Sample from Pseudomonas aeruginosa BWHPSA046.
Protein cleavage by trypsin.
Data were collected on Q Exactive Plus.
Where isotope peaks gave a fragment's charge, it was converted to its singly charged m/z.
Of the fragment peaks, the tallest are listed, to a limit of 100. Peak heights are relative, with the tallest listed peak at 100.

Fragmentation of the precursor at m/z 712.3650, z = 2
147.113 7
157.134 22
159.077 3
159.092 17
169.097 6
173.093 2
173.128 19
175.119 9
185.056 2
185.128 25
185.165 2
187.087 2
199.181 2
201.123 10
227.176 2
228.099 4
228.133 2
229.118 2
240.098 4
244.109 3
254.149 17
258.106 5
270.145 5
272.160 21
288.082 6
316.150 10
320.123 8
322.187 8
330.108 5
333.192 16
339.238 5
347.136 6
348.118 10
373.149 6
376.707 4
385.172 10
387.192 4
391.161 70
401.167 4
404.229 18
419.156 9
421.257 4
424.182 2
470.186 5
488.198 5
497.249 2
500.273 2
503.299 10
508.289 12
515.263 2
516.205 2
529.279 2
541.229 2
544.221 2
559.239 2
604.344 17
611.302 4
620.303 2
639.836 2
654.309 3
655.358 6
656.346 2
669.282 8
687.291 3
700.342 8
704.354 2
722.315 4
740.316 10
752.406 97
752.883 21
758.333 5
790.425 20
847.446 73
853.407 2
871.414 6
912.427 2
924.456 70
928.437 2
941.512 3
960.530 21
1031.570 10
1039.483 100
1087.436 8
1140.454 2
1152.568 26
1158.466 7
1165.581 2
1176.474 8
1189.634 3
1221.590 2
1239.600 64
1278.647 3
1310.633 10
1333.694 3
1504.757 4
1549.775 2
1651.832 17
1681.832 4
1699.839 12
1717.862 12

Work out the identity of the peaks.
157.13: a2
159.08: internal AS
173.13: internal SL-CO
175.12: y1
185.13: b2
201.12: internal SL
229.12: internal LD
254.15: b3-H2O
272.16: b3
288.08: internal DD[+57.0215]
316.15: internal SLD
322.19: y2
376.71: y6++
401.17: internal LDD[+57.0215]
404.23: y3-NH3
421.26: y3
488.20: internal SLDD[+57.0215]
500.27: b5
508.29: y4
611.30: y10-H2O++
620.30: y10++
654.31: b6-H2O
655.36: y5
752.41: y6
924.46: y7
1039.48: y8
1152.57: y9
1221.59: y10-H2O
1239.60: y10
1310.63: y11

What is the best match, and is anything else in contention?
#1 LASLDD[+57.0215]PFSVFR, probability 90%

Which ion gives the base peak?
m/z 1039.483, ion y8, the last 8 residues (DDPFSVFR), charge 1+.